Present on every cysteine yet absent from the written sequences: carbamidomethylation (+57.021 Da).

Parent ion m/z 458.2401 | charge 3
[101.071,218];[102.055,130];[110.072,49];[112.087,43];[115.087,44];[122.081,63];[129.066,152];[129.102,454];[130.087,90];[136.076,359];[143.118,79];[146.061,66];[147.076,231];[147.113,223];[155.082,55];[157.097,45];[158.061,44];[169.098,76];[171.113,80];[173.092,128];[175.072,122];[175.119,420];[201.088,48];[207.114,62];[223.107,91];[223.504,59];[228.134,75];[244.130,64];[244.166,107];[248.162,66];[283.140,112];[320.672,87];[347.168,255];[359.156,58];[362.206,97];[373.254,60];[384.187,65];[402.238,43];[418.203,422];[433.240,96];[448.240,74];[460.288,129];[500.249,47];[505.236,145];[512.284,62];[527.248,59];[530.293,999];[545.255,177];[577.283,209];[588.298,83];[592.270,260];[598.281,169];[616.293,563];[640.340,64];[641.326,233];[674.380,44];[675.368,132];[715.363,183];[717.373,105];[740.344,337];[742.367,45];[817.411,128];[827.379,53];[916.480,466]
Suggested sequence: KDDSVAVQPANTK (99%)
Elemental formula: C57H97N17O22
Calculated monoisotopic mass: 1371.6994 Da
Explained intensity: 44%
Backbone bonds with an ion: 10 of 12
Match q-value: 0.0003
Source protein: Protein PBP4 (PBP4, Q07362)
Protein's organism: Saccharomyces cerevisiae
Explained peaks: 101.071 Q immonium, 129.102 y1-18, 130.087 y1-17, 147.113 y1, 173.092 y3-17(2+), 244.130 b2, 248.162 y2, 283.140 internal PAN, 320.672 y6-18(2+), 359.156 b3, 362.206 y3, 384.187 internal PANT, 433.240 y4, 512.284 y5-18, 527.248 b5-18, 530.293 y5, 545.255 b5, 588.298 a6, 598.281 b6-18, 616.293 b6, 640.340 y6-18, 641.326 y6-17, 715.363 b7

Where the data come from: Species listed for the study: Chlamydomonas reinhardtii and Saccharomyces cerevisiae. Yeast grown in full glucose medium, glass-bead lysis, GFP-Trap pull-down, on-bead trypsin digest, C18 stage tips; 30 cm C18 column, 90 min gradient, Q Exactive HF, data-dependent top15 HCD. Sample conditions: material: cell lysate; medium: full medium with 2% glucose; extract: GFP-Trap co-immunoprecipitation, on-bead tryptic digest. The sample was digested using trypsin. Instrument: Q Exactive HF. Where isotope peaks gave a fragment's charge, it was converted to its singly charged m/z.